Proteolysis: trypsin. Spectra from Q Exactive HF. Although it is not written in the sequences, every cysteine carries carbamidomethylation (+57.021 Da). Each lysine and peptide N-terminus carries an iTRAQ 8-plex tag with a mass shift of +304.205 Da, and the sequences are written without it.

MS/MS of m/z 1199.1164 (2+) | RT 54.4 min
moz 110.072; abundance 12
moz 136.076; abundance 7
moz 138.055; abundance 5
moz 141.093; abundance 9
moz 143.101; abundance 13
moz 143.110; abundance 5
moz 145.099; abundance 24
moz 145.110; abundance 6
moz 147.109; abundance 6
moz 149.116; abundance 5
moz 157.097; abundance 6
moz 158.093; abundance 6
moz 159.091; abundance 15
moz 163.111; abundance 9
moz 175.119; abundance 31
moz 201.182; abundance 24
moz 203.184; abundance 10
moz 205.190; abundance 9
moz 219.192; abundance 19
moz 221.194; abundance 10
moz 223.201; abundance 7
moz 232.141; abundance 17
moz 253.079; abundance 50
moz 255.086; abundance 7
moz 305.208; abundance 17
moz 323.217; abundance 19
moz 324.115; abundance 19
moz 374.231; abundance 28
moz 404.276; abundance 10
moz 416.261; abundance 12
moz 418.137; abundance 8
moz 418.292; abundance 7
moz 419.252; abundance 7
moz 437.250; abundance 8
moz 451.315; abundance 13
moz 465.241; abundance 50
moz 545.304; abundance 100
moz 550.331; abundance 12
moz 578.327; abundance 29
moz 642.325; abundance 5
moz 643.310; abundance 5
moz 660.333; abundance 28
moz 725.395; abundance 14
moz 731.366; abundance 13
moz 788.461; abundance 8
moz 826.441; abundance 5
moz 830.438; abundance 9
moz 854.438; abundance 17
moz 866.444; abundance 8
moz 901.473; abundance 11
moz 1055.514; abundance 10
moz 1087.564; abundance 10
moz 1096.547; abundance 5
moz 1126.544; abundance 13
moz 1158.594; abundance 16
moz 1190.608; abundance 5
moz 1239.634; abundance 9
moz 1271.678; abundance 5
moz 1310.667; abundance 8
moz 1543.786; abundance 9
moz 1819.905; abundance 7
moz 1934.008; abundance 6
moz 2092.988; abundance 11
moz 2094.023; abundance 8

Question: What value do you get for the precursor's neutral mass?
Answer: Mass (neutral) 2396.218 Da, computed as (m/z − 1.00728) × 2.

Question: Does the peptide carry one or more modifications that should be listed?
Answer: Modified: yes (deamidation on N14).

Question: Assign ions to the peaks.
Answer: 175.119 (y1 +R) | 416.261 (y3 +QL) | 545.304 (y4 +E) | 660.333 (y5 +N[Deamidated]) | 731.366 (y6 +A) | 830.438 (y7 +V) | 901.473 (y8 +A) | 1158.594 (y10 +AW) | 1271.678 (y11 +I) | 1543.786 (y14 +SNA) | 1819.905 (y16 +FE) | 465.241 (b1 +C) | 578.327 (b2 +I) | 725.395 (b3 +F) | 854.438 (b4 +E) | 1055.514 (b6 +SN) | 1126.544 (b7 +A) | 1239.634 (b8 +I) | 1310.667 (b9 +A) | 158.093 (y1-NH3) | 642.325 (y5-H2O) | 643.310 (y5-NH3) | 2092.988 (b16-NH3) | 437.250 (a1) | 550.331 (a2) | 826.441 (a4) | 1190.608 (p-NH3(2+)) | 159.091 (Imm-W)

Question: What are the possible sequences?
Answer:
#1 CIFESNAIAWAVAN[Deamidated]EQLR (confident)

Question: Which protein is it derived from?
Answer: Elongation factor 1-gamma (C7M84_022687, A0A3R7NDA8), residues 64 to 81.

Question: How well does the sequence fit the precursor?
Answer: The mass error is +3.4 ppm, as the calculated m/z is 1199.1123.

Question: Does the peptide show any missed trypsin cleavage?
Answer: No, none.

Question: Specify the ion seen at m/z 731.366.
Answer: The peak at m/z 731.366 belongs to y6, i.e. the last 6 residues (ANEQLR), charge 1+.